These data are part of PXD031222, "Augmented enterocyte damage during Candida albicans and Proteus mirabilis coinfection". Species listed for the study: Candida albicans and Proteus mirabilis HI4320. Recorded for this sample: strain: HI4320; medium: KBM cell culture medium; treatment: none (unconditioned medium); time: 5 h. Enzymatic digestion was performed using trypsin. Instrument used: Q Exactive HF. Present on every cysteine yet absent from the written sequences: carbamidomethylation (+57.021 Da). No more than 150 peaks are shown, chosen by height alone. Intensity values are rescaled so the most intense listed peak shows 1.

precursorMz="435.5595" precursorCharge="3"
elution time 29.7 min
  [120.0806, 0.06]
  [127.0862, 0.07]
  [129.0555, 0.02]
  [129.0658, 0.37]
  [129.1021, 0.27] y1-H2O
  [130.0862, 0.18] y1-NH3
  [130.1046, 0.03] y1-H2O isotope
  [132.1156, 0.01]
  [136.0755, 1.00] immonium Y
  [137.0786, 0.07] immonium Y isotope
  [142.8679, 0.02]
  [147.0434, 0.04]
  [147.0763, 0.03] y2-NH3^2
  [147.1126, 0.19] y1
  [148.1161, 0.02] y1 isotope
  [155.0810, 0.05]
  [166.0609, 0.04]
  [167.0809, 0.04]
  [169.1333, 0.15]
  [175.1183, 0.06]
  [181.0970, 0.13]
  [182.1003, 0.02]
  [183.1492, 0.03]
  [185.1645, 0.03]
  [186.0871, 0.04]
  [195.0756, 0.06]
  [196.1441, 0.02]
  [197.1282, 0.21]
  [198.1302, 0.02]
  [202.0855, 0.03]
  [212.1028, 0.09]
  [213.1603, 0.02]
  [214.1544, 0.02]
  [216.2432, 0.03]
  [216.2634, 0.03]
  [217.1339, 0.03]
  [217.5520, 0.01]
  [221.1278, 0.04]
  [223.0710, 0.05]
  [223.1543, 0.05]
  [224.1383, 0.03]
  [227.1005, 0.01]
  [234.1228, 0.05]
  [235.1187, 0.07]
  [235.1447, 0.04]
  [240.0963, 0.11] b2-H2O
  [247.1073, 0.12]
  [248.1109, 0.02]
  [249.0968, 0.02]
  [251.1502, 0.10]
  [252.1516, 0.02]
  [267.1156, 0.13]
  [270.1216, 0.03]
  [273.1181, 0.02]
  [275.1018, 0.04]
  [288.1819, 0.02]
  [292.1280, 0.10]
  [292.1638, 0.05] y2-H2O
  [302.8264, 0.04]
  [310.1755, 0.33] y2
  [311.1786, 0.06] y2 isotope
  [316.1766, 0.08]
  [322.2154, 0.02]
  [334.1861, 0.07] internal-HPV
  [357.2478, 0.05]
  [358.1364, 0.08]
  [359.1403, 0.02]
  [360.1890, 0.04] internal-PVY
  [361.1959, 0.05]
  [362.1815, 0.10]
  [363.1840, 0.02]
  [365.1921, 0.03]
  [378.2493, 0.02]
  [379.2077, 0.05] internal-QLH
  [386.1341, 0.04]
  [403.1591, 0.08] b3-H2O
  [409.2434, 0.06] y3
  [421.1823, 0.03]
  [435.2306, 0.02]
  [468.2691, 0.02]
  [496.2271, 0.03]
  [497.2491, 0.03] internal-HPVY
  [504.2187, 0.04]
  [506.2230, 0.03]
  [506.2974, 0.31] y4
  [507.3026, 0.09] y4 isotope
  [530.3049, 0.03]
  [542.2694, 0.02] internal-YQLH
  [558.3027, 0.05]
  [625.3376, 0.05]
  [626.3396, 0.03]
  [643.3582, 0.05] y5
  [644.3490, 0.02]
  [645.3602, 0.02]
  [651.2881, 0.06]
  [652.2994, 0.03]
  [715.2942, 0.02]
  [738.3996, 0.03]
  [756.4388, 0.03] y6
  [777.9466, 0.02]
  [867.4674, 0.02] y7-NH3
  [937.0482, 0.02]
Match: EQYQLHPVYK (very high)
Mods: none | Elemental formula: C61H89N15O17 | Intensity explained: 46% | Backbone bonds with an ion: 6 of 9 | Protein: Carbamoyl phosphate synthase large chain (carB, B4F2U1) | Organism: Proteus mirabilis | Neutral mass: 1303.657 Da